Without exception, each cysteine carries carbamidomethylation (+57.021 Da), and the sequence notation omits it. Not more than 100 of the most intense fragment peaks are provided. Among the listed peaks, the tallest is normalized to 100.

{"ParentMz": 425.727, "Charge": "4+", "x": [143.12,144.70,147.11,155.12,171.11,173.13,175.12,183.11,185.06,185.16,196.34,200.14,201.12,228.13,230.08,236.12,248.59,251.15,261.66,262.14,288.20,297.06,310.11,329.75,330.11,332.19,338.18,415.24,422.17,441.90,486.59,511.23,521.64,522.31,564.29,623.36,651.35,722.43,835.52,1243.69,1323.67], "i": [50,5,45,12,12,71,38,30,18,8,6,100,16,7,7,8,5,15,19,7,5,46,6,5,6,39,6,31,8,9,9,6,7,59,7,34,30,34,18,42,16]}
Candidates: {"NIDNPSSHLVTPHIR": "99%"}
Modifications: none
Formula: C73H118N24O23
Calculated mass: 1698.8802 Da
Bonds covered: 8 of 14
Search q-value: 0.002
Source protein: Ceramide kinase 1 (cerk-1, Q9TZI1)
Residues: 256-270
Taxon: Caenorhabditis elegans
Precursor neutral mass: 1698.879 Da
Fragment assignments: 175.12 y1, 288.20 y2, 522.31 y4, 261.66 y4^2, 623.36 y5, 722.43 y6, 835.52 y7, 1243.69 y11, 415.24 y11^3, 228.13 b2, 200.14 a2, 173.13 internal VT-28, 183.11 internal VT-18, 201.12 internal VT, 230.08 internal DN, 251.15 internal HL, 338.18 internal SHL

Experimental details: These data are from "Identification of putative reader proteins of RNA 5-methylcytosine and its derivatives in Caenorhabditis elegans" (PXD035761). Organism: Caenorhabditis elegans. Sample conditions: material: whole worm lysate, RNA bait pulldown; time: gravid adult; medium: NGM plates with E. coli HB101. Cleavage enzyme: trypsin. Spectrometer: Q Exactive. The software merged each recognised isotope cluster into one peak at charge 1.